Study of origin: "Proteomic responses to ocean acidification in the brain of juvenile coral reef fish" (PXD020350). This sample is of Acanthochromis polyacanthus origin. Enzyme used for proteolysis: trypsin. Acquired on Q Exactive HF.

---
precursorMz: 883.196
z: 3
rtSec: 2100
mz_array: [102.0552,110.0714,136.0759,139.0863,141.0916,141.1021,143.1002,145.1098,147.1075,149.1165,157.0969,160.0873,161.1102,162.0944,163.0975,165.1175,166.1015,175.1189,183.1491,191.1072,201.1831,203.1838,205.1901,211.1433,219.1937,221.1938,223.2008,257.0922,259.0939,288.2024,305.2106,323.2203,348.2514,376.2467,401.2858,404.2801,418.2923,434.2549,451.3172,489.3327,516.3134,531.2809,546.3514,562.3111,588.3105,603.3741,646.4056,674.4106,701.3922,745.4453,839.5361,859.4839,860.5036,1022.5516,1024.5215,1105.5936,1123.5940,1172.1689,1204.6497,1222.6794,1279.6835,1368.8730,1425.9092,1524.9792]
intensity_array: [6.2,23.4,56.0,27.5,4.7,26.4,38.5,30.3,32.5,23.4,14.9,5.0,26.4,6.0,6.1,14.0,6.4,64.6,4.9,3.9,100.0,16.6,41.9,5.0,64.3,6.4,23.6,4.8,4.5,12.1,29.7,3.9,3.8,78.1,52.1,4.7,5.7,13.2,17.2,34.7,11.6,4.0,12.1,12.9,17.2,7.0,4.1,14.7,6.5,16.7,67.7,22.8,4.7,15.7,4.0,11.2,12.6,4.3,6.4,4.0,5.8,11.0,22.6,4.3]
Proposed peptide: [iTRAQ8plex]-ALGGAAGGYTVGPK[iTRAQ8plex]PLIDLLR (0.99)
Mods: an iTRAQ 8-plex tag on the N-terminus and an iTRAQ 8-plex tag on K14; Matched intensity: 49%; Cleavages seen: 16 of 20; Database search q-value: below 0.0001; Protein match: 2-amino-3-ketobutyrate coenzyme A ligase, mitochondrial (A0A3Q1EFI8); Protein positions: 274-294; Stretches of unproven order: P13-K14, P15-I17
Interpreted peaks: 136.0759 is immonium Y; 157.0969 is int VG; 175.1189 is y1; 183.1491 is int PL-CO; 211.1433 is int PL; 288.2024 is y2; 305.2106 is whole tag; 348.2514 is a1; 376.2467 is b1; 401.2858 is y3; 489.3327 is b2; 516.3134 is y4; 546.3514 is b3; 603.3741 is b4; 674.4106 is b5; 745.4453 is b6; 839.5361 is y7; 859.4839 is b8; 1022.5516 is b9; 1105.5936 is b10-H2O; 1123.5940 is b10; 1172.1689 is b19-NH3^2+; 1204.6497 is b11-H2O; 1222.6794 is b11; 1279.6835 is b12; 1368.8730 is y9; 1425.9092 is y10; 1524.9792 is y11